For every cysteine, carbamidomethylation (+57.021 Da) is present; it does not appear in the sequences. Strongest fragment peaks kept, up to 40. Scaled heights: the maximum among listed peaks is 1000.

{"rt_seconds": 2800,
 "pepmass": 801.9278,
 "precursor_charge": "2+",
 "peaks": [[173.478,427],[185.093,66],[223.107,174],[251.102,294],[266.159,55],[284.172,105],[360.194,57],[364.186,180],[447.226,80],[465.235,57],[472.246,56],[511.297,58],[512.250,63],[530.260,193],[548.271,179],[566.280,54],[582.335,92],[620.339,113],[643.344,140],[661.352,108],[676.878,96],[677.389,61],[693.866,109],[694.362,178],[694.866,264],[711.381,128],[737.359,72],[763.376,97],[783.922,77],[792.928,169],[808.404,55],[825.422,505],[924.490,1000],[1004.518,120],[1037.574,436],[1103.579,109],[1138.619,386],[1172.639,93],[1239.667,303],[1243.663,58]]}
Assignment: SYLTTIVNEANIHK (0.99)
PTMs: none
Formula: C71H115N19O23
Calculated monoisotopic mass: 1601.8413 Da
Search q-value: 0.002
Taxon: Schizosaccharomyces japonicus
Matched peaks: a2 (223.11), b2 (251.10), y2-H2O (266.16), y2 (284.17), b3 (364.19), b4-H2O (447.23), b4 (465.24), y4 (511.30), b5-H2O (548.27), b5 (566.28), y5 (582.34), y11++ (620.34), b6-H2O (661.35), y12++ (676.88), y6 (711.38), precursor-H2O++ (792.93), y7-NH3 (808.40), y7 (825.42), y8 (924.49), y9 (1037.57), y10 (1138.62), y11 (1239.67)

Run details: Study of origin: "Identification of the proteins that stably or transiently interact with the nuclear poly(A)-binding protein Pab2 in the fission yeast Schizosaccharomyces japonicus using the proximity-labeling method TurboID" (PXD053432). Organism of origin: Schizosaccharomyces japonicus. Sample details: material: vegetative cells; genotype: Pab2-TurboID fusion; treatment: bait: Pab2-TurboID proximity labeling; extract: streptavidin enrichment of biotinylated proteins. Enzymatic digestion was performed using trypsin. MS instrument: Orbitrap Fusion | fragmentation: HCD.